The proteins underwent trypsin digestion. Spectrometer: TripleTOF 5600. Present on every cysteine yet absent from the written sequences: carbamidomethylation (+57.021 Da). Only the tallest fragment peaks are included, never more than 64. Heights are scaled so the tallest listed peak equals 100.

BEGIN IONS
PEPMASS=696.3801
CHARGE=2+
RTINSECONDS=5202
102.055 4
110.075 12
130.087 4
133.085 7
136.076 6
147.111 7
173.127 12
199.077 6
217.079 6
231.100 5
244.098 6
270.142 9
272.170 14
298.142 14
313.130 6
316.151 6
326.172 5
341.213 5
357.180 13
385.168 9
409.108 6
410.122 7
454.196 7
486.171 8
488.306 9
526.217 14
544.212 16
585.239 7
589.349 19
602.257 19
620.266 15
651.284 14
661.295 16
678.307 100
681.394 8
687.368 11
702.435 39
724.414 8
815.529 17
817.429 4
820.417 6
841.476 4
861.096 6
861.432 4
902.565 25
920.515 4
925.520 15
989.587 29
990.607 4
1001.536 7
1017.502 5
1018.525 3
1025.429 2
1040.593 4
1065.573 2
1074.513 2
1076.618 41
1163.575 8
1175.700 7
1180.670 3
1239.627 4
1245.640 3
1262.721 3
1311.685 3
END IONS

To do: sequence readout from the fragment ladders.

The precursor sits at m/z 696.3801 with charge 2+, so the neutral mass is 1390.746 Da.

From a start of water plus a proton (19.018), the y ions read from the C-terminal end:
y1 147.111: +128.093 = K
y? 488.306: +341.195 = a gap (residues unknown)
y? 589.349: +101.043 = T
y? 702.435: +113.086 = L/I
y? 815.529: +113.094 = L/I
y? 902.565: +87.036 = S
y? 989.587: +87.022 = S
y? 1076.618: +87.031 = S
y? 1175.700: +99.082 = V
y? 1262.721: +87.021 = S
Mass difference, last y ion to MH+: 129.03 = E

From the N-terminus, the b series, with one proton (1.007) as its origin:
b2 217.079: +216.072 = a gap that fits D + T, or E + S (order open)
b3 316.151: +99.072 = V
b? 1245.640: +929.489 = a gap (residues unknown)
Difference between MH+ less water and the last b ion: 128.10 = K

Together the steps give ESVSSSLLT{341.195}K, with each open stretch written as its mass. Read L as L or I.

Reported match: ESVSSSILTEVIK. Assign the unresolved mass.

341.195 = EVI (calculated 341.195)
Calculated mass 1390.756 Da; observed 1390.746 Da.

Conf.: very likely
Fragment ions: y10 at 1076.62; y6 at 702.44; y9 at 989.59; y8 at 902.57; y5 at 589.35; y7 at 815.53; b3-H2O at 298.14; parent-H2O^2+ at 687.37; b4-H2O at 385.17; y4 at 488.31; y1 at 147.11; y11 at 1175.70; b2 at 217.08; b3 at 316.15; a1 at 102.06; y1-NH3 at 130.09; b12 at 1245.64; y12 at 1262.72